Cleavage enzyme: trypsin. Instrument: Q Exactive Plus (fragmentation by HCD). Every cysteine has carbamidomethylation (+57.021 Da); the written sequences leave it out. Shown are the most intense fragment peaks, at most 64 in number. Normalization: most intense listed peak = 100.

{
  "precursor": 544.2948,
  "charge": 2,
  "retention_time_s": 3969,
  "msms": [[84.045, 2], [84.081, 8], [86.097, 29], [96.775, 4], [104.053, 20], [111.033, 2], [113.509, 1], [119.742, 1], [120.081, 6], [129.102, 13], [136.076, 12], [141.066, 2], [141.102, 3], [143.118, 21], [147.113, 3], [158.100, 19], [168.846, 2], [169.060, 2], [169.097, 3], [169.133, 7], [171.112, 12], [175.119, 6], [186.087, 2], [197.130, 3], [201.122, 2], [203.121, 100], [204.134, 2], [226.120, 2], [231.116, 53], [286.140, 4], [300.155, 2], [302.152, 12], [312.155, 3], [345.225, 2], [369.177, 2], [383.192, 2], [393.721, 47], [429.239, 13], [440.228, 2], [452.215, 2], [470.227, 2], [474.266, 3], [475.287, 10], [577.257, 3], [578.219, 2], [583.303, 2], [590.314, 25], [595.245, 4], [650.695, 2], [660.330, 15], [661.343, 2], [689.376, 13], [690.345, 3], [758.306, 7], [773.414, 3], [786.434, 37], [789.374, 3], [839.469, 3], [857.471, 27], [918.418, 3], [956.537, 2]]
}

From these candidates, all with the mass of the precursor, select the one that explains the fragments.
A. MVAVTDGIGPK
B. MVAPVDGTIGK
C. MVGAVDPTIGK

MVAPVDGTIGK, candidate B. The b and y ions that match come to 8 for A, 12 for B and 6 for C.

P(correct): 99%
Fragment assignments: 84.081 (immonium K-NH3), 86.097 (immonium L/I), 104.053 (immonium M), 129.102 (y1-H2O), 141.102 (internal AP-CO), 143.118 (internal VA-CO), 147.113 (y1), 169.097 (internal AP), 169.133 (internal PV-CO), 171.112 (internal VA), 197.130 (internal PV), 203.121 (a2), 204.134 (y2), 231.116 (b2), 302.152 (b3), 312.155 (internal PVD), 369.177 (internal PVDG), 383.192 (internal APVD), 393.721 (y8++), 429.239 (y9++), 470.227 (internal PVDGT), 475.287 (y5), 590.314 (y6), 689.376 (y7), 786.434 (y8), 857.471 (y9), 956.537 (y10)